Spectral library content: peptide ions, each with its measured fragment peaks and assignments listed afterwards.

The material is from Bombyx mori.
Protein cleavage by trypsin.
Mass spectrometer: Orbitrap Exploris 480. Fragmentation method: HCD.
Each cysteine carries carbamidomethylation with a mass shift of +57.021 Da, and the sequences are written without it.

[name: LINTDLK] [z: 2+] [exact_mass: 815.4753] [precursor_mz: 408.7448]
peak	mz	rel_int	label
1	86.060	0.013
2	86.097	1.000	immonium L/I
3	87.055	0.020	immonium N
4	88.039	0.014	immonium D
5	101.071	0.020
6	102.055	0.034
7	110.071	0.071
8	112.087	0.019
9	120.081	0.101
10	128.107	0.025
11	129.102	0.146	y1-H2O
12	130.066	0.014
13	130.086	0.062	y1-NH3
14	136.076	0.176
15	141.103	0.016
16	143.118	0.014
17	146.061	0.023
18	147.113	0.146	y1
19	158.093	0.020
20	169.097	0.015
21	173.072	0.037
22	175.119	0.086
23	183.150	0.013
24	187.145	0.031
25	188.103	0.015	int NT-CO
26	198.087	0.027	int NT-H2O
27	199.072	0.014
28	199.181	0.405	a2
29	201.124	0.018
30	211.144	0.019
31	215.139	0.022
32	216.098	0.137	int NT
33	227.176	0.049	b2
34	228.099	0.021
35	228.134	0.021	int IN
36	233.165	0.031
37	234.124	0.015
38	242.186	0.022	y2-H2O
39	247.107	0.020
40	260.197	0.208	y2
41	261.160	0.027
42	294.181	0.020
43	313.115	0.029	int NTD-H2O
44	314.099	0.014
45	322.187	0.030
46	331.125	0.102	int NTD
47	344.199	0.020
48	362.206	0.018
49	375.229	0.071
50	403.207	0.015
51	444.209	0.045	int INTD
52	458.260	0.018	y4-H2O
53	459.251	0.014
54	470.336	0.022
55	476.275	0.068	y4
56	489.326	0.021
57	532.248	0.028
58	572.301	0.025	y5-H2O
59	573.289	0.055	y5-NH3
60	587.257	0.014
61	588.391	0.025
62	590.315	0.280	y5
63	655.421	0.017
64	703.399	0.110	y6
END
Probability correct: 99%

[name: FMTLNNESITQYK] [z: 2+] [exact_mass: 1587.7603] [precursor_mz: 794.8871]
peak	mz	rel_int	label
1	158.096	0.075
2	169.134	0.058
3	175.119	0.157
4	185.165	0.114
5	187.144	0.371	int TL-CO
6	197.128	0.067	int TL-H2O
7	203.118	0.869
8	213.160	0.047
9	214.156	0.047
10	215.086	0.066	int MT-H2O
11	215.139	0.134	int TL
12	228.135	0.065	int LN
13	229.094	0.068	int NN
14	230.114	0.103	int TQ
15	233.095	0.089	int MT
16	251.122	1.000	a2
17	260.197	0.082
18	279.117	0.521	b2
19	300.173	0.068
20	310.177	0.317	y2
21	312.156	0.089
22	322.187	0.094
23	328.169	0.042
24	329.182	0.067	int TLN
25	336.139	0.056
26	358.137	0.071	int NNE
27	362.154	0.324	b3-H2O
28	380.164	0.364	b3
29	420.226	0.098	y3-H2O
30	421.209	0.130	y3-NH3
31	426.199	0.047
32	438.236	0.141	y3
33	447.245	0.069
34	536.273	0.049
35	539.284	0.509	y4
36	641.289	0.055
37	652.370	0.111	y5
38	659.301	0.045
39	704.315	0.042	b6-NH3
40	739.401	0.359	y6
41	754.366	0.043
42	776.432	0.099
43	777.405	0.123
44	778.392	0.045
45	785.440	0.072
46	785.936	0.107
47	846.477	0.058
48	847.475	0.069
49	850.427	0.056	y7-H2O
50	868.444	0.198	y7
51	873.440	0.051
52	965.456	0.047	y8-NH3
53	972.513	0.041
54	974.547	0.049
55	975.573	0.059
56	982.486	0.256	y8
57	1079.504	0.137	y9-NH3
58	1096.529	0.530	y9
59	1107.493	0.046
60	1192.580	0.048	y10-NH3
61	1209.616	0.233	y10
62	1293.631	0.067	y11-NH3
63	1310.662	0.305	y11
64	1346.742	0.048
END
Probability correct: 99%

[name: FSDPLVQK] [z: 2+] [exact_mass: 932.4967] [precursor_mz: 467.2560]
peak	mz	rel_int	label
1	101.071	0.027	immonium Q
2	104.053	0.083
3	110.072	0.055
4	113.071	0.024
5	120.081	1.000	immonium F
6	129.102	0.129	y1-H2O
7	130.068	0.037
8	130.086	0.049	y1-NH3
9	131.081	0.039
10	136.076	0.097
11	147.113	0.095	y1
12	158.093	0.021
13	159.076	0.028
14	159.092	0.048
15	162.092	0.054
16	167.094	0.024
17	173.129	0.025
18	175.090	0.060
19	175.119	0.078
20	183.149	0.025	int PL-CO
21	195.088	0.062
22	207.113	0.177	a2
23	211.144	0.058	int PL
24	215.139	0.047
25	216.098	0.025
26	217.100	0.030	b2-H2O
27	226.119	0.041
28	228.135	0.024	int VQ
29	235.107	0.037	b2
30	243.134	0.039
31	257.161	0.047	y2-H2O
32	258.143	0.062	y2-NH3
33	275.172	0.067	y2
34	294.145	0.021
35	303.214	0.035
36	308.172	0.033
37	310.213	0.035	int PLV
38	326.173	0.040	int DPL
39	332.125	0.025	b3-H2O
40	337.152	0.054
41	355.160	0.027
42	358.643	0.020
43	374.239	0.061	y3
44	377.215	0.049
45	413.205	0.023	int SDPL
46	425.239	0.024	int DPLV
47	438.270	0.024	int PLVQ
48	492.242	0.058
49	512.274	0.023
50	529.310	0.040
51	549.241	0.020
52	563.280	0.060
53	584.377	0.096	y5
54	585.381	0.191
55	628.385	0.032
56	664.329	0.038
57	674.400	0.026
58	700.421	0.040
59	733.305	0.078
60	741.464	0.056
61	761.343	0.029
62	778.371	0.045
63	787.444	0.068
64	804.343	0.067
END
Probability correct: 99%

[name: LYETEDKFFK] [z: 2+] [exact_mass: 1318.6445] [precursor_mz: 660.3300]
peak	mz	rel_int	label
1	137.079	0.064
2	147.113	0.340	y1
3	167.154	0.066
4	175.119	0.106
5	195.150	0.276
6	199.181	0.212
7	213.087	0.050
8	223.110	0.043
9	223.144	0.385
10	226.119	0.058
11	226.157	0.041
12	227.176	0.110
13	244.131	0.100	int DK
14	244.167	0.390
15	249.160	1.000	a2
16	265.118	0.156	int YE-CO
17	269.115	0.080
18	272.173	0.040
19	277.155	0.259	b2
20	278.155	0.088
21	293.114	0.137	int YE
22	294.183	0.122	y2
23	297.110	0.124
24	304.166	0.157
25	333.178	0.062
26	401.205	0.049
27	441.251	0.128	y3
28	462.238	0.046
29	474.223	0.052	int TEDK
30	513.255	0.066	y8-H2O(2+)
31	519.244	0.042
32	520.243	0.064	int EDKF
33	569.347	0.135	y4
34	603.273	0.066
35	603.791	0.051	y9(2+)
36	604.290	0.052	y9(2+) 13C
37	621.290	0.085
38	639.227	0.048
39	643.326	0.046
40	649.288	0.060
41	684.373	0.112	y5
42	714.309	0.043
43	732.323	0.117
44	750.334	0.148
45	768.358	0.058
46	812.354	0.045
47	813.411	0.095	y6
48	818.394	0.080
49	819.396	0.106
50	864.494	0.068
51	879.393	0.048
52	897.401	0.067
53	906.408	0.043
54	911.414	0.055
55	913.409	0.056
56	914.463	0.368	y7
57	973.518	0.050
58	1025.494	0.172	y8-H2O
59	1042.507	0.045
60	1043.505	0.430	y8
61	1091.540	0.043
62	1092.521	0.148
63	1093.543	0.041
64	1206.567	0.148	y9
END
Probability correct: 99%